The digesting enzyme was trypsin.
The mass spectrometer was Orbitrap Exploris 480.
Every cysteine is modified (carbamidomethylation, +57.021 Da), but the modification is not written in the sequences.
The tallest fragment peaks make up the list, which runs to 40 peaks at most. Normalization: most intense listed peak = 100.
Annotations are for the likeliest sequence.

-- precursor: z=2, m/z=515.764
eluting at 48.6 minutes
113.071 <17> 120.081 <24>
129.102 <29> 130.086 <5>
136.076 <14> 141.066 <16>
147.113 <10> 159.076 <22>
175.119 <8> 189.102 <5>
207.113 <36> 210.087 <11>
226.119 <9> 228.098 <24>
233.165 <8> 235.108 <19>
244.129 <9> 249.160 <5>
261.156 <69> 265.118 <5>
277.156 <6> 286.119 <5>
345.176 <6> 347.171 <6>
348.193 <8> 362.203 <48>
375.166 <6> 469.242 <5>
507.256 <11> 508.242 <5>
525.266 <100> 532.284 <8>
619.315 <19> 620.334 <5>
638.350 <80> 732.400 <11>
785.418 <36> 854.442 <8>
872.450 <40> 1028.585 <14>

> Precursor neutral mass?
A neutral mass of 1029.513 Da follows from (m/z − 1.00728) × 2.

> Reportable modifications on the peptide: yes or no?
No, nothing to report.

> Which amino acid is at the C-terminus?
Residue: lysine (K).

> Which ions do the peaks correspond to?
147.11  y(1)
261.16  y(2)
362.20  y(3)
525.27  y(4)
638.35  y(5)
785.42  y(6)
872.45  y(7)
159.08  b(2)
129.10  y(1)-H2O
130.09  y(1)-NH3
244.13  y(2)-NH3
345.18  y(3)-NH3
507.26  y(4)-H2O
508.24  y(4)-NH3
620.33  y(5)-H2O
854.44  y(7)-H2O
141.07  b(2)-H2O
228.10  b(3)-H2O
375.17  b(4)-H2O
207.11  int. SF-CO
235.11  int. SF
249.16  int. IY-CO
265.12  int. YT
277.16  int. IY
348.19  int. SFI
120.08  immonium F
136.08  immonium Y

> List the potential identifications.
GTSFIYTNK
Est. probability: 99%
Alternatives: none in contention

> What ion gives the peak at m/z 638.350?
That peak, m/z 638.350, is y(5): the last 5 residues (IYTNK), charge 1+.